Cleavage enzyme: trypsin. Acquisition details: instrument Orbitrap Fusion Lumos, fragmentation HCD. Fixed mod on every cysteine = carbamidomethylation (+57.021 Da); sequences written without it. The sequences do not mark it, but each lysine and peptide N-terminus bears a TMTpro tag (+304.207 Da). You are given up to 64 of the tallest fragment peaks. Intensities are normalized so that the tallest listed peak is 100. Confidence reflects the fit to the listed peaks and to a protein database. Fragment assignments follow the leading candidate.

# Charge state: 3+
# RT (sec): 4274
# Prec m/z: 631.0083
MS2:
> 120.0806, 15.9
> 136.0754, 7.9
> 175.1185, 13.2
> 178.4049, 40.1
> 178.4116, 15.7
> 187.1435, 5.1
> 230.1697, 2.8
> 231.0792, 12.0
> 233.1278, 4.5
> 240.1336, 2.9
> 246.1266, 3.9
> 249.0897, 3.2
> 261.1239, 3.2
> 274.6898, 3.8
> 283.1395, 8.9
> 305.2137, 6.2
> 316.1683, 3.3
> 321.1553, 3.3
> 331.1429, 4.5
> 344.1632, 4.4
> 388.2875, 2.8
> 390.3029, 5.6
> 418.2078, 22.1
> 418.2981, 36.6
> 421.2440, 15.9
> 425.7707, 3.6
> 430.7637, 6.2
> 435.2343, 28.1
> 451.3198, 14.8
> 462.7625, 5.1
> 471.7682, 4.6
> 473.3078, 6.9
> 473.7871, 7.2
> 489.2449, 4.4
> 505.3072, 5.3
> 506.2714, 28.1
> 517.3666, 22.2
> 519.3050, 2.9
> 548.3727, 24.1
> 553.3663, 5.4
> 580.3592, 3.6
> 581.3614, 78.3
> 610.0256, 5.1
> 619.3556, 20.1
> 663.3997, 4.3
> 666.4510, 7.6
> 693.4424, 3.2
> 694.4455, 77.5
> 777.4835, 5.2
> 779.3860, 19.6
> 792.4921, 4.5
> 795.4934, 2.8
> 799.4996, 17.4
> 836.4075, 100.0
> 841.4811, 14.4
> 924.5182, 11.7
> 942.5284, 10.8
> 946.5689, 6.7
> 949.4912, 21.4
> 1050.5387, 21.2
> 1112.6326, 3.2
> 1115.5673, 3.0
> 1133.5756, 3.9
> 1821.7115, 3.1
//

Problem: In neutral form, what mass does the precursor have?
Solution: In daltons, 1890.003, from (m/z − 1.00728) × 3.

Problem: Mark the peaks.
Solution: y1 +R = 175.1185 | y3 +PY = 435.2343 | y4 +A = 506.2714 | y5 +L = 619.3556 | y6 +C = 779.3860 | y7 +G = 836.4075 | y8 +L = 949.4912 | y9 +T = 1050.5387 | b1 +L = 418.2981 | b2 +Y = 581.3614 | b3 +I = 694.4455 | b4 +M[+15.9949] = 841.4811 | b5 +T = 942.5284 | b7 +LG = 1112.6326 | y2-NH3 = 321.1553 | y3-NH3 = 418.2078 | y4-NH3 = 489.2449 | y10-CH4SO = 1133.5756 | b4-CH4SO = 777.4835 | b5-H2O = 924.5182 | a1 = 390.3029 | a2 = 553.3663 | a3 = 666.4510 | internal M[+15.9949]T-H2O = 231.0792 | internal M[+15.9949]T = 249.0897 | internal IM[+15.9949] = 261.1239 | internal LGC = 331.1429 | Y immonium = 136.0754 | whole tag = 305.2137

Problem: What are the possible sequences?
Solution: LYIM[+15.9949]TLGCLAPYR [99%]